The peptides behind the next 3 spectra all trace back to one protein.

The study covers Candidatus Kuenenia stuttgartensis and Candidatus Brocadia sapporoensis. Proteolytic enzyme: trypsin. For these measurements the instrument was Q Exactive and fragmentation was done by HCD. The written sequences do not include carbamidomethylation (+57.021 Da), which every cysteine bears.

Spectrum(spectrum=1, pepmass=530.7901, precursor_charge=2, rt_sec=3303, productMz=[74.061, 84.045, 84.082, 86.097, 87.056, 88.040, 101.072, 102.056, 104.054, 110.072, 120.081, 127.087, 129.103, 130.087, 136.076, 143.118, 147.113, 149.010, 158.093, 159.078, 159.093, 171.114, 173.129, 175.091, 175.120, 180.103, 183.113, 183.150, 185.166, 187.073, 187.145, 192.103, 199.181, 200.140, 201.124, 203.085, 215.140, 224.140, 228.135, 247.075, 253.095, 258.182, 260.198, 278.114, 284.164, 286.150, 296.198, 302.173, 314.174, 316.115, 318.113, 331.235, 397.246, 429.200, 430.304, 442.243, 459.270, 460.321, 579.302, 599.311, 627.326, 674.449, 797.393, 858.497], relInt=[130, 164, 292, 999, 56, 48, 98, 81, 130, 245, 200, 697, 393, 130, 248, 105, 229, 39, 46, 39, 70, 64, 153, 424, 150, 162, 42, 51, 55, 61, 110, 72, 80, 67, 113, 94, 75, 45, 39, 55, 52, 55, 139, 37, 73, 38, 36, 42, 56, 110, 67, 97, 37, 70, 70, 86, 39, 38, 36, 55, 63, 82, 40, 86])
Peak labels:
84.045: E-H2O immonium
84.082: K-NH3 immonium
86.097: L/I immonium
88.040: D immonium
102.056: E immonium
104.054: M immonium
129.103: y1-H2O
130.087: y1-NH3
147.113: y1
175.091: a2
203.085: b2
260.198: y2
314.174: int. AEI
316.115: int. DAE
318.113: b3
331.235: y3
429.200: int. DAEI
430.304: y4
858.497: y8
Likeliest peptide: AMDAEIVALK
Posterior probability: 0.99
Other possibilities: none found

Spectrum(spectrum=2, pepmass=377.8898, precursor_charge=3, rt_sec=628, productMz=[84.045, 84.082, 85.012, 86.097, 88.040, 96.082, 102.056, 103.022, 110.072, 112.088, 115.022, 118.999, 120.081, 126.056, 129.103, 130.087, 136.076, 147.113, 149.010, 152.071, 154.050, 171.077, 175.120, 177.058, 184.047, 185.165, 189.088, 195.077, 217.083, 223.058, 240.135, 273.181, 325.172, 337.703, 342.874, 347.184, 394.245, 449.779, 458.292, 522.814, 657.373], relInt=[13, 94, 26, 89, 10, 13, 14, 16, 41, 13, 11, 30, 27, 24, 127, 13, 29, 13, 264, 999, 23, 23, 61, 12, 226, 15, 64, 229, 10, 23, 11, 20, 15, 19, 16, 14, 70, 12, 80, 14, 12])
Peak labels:
84.045: E-H2O immonium
84.082: K-NH3 immonium
86.097: L/I immonium
102.056: E immonium
112.088: R-NH3 immonium
175.120: y1
189.088: a2
217.083: b2
273.181: y4 2+
337.703: y5 2+
394.245: y6 2+
449.779: y7-NH3 2+
458.292: y7 2+
522.814: y8 2+
657.373: y5-NH3
Likeliest peptide: SEKIETLRR
Posterior probability: 0.99
Other possibilities: none found

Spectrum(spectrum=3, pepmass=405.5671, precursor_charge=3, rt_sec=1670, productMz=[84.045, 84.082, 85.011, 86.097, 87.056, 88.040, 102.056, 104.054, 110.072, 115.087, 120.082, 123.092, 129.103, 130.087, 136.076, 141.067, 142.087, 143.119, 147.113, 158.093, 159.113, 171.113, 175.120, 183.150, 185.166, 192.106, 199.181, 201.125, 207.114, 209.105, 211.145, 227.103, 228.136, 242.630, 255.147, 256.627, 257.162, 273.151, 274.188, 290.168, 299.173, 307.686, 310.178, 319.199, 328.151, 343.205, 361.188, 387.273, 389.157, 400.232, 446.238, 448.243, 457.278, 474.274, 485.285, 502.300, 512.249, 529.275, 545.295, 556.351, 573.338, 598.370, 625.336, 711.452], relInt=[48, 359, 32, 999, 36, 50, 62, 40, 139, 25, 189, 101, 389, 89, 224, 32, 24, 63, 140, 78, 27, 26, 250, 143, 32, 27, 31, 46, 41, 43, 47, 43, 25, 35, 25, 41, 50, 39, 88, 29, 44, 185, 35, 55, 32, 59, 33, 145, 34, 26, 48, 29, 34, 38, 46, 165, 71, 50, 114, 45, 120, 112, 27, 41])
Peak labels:
84.045: E-H2O immonium
84.082: K-NH3 immonium
86.097: L/I immonium
88.040: D immonium
102.056: E immonium
158.093: y1-NH3
175.120: y1
192.106: b3-NH3 2+
256.627: b4-NH3 2+
257.162: y2-NH3
274.188: y2
387.273: y3
400.232: b3
502.300: y4
512.249: b4-NH3
529.275: b4
573.338: y5
625.336: b5-NH3
Likeliest peptide: KRDELADIVR
Posterior probability: 0.99
Other possibilities: none found
Probable co-eluting peptide: TKGGIVLPETAK, 3+, precursor 405.24. Ions: y1 147.113, y3 319.199, y4 448.243, b5 457.278, y5 545.295, b6 556.351

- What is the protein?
  Zinc ribbon domain protein (KsCSTR_46720, Q1PW64, Kuenenia stuttgartiensis).

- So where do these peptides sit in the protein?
  SEKIETLRR (2-10), KRDELADIVR (42-51), AMDAEIVALK (152-161).

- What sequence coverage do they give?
  12% coverage, from 29 of 242 residues.